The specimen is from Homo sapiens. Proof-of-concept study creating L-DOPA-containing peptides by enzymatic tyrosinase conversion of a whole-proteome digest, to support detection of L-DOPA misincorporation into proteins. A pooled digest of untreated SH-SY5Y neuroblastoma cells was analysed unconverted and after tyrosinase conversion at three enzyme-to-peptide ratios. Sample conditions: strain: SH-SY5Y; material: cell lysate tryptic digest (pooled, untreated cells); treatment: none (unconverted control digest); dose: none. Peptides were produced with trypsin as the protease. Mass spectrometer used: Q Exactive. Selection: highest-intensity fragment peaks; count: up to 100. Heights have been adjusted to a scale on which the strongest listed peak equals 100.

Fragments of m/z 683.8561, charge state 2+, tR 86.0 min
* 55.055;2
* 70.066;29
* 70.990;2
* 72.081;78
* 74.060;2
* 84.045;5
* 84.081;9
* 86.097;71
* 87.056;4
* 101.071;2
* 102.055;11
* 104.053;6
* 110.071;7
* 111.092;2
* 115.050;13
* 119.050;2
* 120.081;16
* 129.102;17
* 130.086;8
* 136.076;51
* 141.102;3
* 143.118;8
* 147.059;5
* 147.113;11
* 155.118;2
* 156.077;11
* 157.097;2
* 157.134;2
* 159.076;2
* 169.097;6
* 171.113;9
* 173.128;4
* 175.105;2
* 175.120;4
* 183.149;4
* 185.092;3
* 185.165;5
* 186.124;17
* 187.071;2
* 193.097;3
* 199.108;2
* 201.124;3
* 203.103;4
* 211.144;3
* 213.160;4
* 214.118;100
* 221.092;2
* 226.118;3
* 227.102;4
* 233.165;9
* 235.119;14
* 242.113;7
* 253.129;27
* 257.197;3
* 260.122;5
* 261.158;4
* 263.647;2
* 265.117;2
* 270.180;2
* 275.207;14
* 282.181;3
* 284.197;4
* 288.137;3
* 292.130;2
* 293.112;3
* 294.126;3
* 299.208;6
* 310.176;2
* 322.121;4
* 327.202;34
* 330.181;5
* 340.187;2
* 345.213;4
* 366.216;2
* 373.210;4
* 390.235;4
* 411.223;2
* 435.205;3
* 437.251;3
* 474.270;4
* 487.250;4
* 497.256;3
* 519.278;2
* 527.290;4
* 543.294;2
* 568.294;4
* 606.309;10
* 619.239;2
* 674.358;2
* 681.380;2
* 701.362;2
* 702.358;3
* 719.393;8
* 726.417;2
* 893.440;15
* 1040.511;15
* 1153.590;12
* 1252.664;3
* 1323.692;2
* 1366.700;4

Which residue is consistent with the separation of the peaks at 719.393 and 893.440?
The difference is 174.047, which corresponds to cysteine (C) with propionamide, residue mass 174.046.

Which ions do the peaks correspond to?
- y1, 147.11
- y2, 275.21
- y3, 390.24
- y4, 519.28
- y5, 606.31
- y6, 719.39
- y7, 893.44
- y8, 1040.51
- y9, 1153.59
- y10, 1252.66
- b1, 115.05
- b2, 214.12
- b3, 327.20
- b4, 474.27
- y1-18, 129.10
- y1-17, 130.09
- y2-18, 257.20
- y3-17, 373.21
- y9-18^2+, 568.29
- a1, 87.06
- a2, 186.12
- a3, 299.21
- precursor, 1366.70
- int. LS-28, 173.13
- int. VL-28, 185.17
- int. LS, 201.12
- int. VL, 213.16
- int. LF-28, 233.17
- int. LF, 261.16
- int. C[Propionamide]L, 288.14
- int. FC[Propionamide]-28, 294.13
- int. FC[Propionamide], 322.12
- int. LFC[Propionamide], 435.21
- immonium V, 72.08
- immonium E-18, 84.05
- immonium K-17, 84.08
- immonium L/I, 86.10
- immonium E, 102.06
- immonium F, 120.08

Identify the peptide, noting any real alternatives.
[Carbamyl]-AVLFC[Propionamide]LSEDKK 85% / anything else 15%